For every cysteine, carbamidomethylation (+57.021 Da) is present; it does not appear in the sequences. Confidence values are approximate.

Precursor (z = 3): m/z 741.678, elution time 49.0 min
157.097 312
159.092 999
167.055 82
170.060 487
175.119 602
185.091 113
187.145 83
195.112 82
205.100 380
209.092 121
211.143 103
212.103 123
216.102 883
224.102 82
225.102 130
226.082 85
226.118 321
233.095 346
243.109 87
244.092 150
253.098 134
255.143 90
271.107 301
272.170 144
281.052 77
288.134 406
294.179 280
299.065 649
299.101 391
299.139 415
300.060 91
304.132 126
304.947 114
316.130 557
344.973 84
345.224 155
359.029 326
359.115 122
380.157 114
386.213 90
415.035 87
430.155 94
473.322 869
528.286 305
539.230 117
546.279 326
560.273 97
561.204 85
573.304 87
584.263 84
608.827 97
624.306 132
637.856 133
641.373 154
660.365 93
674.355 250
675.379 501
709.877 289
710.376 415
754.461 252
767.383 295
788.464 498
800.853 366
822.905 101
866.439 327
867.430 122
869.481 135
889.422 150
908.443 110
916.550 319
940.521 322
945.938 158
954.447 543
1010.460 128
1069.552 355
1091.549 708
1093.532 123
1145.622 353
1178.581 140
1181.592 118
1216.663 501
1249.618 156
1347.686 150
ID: WEMNEDAMANDKLSDGIRK
Estimated confidence: high
Intensity explained: 36% | Bond coverage: 11 of 18 | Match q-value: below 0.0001 | Protein match: Transaldolase (DPMN_053772, A0A9D4HP54) | Species: Dreissena polymorpha | Precursor neutral mass: 2222.012 Da
Annotation:
- y4, 473.322
- y6, 675.379
- y7, 788.464
- y8, 916.550
- y10, 1145.622
- y11, 1216.663
- y11++, 608.827
- y12, 1347.686
- y12++, 674.355
- y13++, 709.877
- y14++, 767.383
- y17++, 954.447
- b2, 316.130
- b4, 561.204
- y15-H2O++, 822.905
- y17-NH3++, 945.938
- y18-NH3++, 1010.460
- a2, 288.134
- internal NEDA, 430.155
- immonium W, 159.092
- y13++ isotope, 710.376

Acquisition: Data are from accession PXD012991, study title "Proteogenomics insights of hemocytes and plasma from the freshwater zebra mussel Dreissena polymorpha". The sample was taken from Dreissena polymorpha. The digestion used trypsin. Mass spectrometer: Q Exactive.